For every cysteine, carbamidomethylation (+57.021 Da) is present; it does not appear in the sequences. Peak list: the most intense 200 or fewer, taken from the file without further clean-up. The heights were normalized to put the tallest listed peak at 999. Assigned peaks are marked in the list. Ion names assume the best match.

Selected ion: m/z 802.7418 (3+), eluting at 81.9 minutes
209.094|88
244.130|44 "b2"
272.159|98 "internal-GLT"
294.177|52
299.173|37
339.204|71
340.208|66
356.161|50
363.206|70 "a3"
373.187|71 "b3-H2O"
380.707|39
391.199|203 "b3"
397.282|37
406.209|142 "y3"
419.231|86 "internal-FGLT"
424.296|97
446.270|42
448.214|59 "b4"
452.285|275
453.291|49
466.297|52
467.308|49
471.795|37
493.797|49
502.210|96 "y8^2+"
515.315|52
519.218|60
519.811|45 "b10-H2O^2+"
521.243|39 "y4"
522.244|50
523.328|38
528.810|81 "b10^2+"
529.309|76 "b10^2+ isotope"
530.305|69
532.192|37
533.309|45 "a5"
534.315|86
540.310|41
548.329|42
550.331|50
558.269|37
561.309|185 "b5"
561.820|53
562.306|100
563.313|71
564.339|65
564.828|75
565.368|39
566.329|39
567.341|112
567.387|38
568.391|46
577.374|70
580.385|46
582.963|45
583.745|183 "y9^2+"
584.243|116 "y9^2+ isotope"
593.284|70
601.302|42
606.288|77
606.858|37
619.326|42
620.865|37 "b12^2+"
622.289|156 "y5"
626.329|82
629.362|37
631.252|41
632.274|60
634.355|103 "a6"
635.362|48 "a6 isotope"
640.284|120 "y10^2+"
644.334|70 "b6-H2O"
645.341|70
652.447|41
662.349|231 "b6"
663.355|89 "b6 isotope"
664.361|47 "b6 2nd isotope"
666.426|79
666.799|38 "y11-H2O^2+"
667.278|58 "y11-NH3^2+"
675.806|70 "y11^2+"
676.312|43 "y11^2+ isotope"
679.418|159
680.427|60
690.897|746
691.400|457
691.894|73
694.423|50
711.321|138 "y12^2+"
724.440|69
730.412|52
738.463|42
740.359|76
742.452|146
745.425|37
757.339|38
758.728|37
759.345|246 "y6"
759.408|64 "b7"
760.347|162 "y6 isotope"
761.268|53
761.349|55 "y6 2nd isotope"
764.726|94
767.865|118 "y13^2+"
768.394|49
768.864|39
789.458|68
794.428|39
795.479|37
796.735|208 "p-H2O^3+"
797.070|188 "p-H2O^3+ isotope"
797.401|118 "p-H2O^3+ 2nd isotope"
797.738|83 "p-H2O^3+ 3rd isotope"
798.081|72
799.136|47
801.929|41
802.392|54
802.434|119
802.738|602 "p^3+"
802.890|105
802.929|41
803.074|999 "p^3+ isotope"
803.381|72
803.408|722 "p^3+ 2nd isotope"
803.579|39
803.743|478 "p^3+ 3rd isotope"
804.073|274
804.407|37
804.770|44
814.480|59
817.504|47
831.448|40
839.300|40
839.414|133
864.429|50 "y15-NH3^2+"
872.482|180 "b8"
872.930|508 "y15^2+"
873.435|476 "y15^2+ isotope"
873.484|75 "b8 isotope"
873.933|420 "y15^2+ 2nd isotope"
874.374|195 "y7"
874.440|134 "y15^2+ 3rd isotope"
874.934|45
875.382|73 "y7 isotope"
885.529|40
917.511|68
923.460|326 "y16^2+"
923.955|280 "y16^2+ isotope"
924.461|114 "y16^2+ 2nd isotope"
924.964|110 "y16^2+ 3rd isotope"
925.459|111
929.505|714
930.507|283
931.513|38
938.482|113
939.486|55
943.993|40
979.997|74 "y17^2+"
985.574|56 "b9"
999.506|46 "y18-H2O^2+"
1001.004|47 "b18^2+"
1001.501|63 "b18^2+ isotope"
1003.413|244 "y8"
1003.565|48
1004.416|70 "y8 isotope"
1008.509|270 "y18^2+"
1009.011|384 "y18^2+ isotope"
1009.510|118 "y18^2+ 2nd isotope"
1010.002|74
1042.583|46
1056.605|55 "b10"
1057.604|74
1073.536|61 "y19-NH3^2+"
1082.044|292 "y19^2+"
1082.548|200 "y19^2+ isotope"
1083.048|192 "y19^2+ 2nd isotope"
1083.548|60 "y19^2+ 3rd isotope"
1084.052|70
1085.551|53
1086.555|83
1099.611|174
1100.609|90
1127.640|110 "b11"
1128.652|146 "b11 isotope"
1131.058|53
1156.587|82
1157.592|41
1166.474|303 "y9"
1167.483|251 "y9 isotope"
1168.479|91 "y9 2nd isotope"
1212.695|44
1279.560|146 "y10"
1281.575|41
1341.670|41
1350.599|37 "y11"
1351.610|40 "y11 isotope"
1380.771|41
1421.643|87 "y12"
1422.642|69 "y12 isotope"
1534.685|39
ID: DKFGLTPLLAAIYEDHTDCVK
Assignment confidence: 0.99
Modifications: only the fixed ones; Precursor error: +4.1 ppm; Backbone bonds with an ion: 17 of 20; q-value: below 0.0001; Precursor neutral mass: 2405.204 Da

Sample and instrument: Sample species: Adineta vaga. Experimental condition: material: whole animal soluble protein extract. Cleaved with trypsin. Data acquired on timsTOF Pro.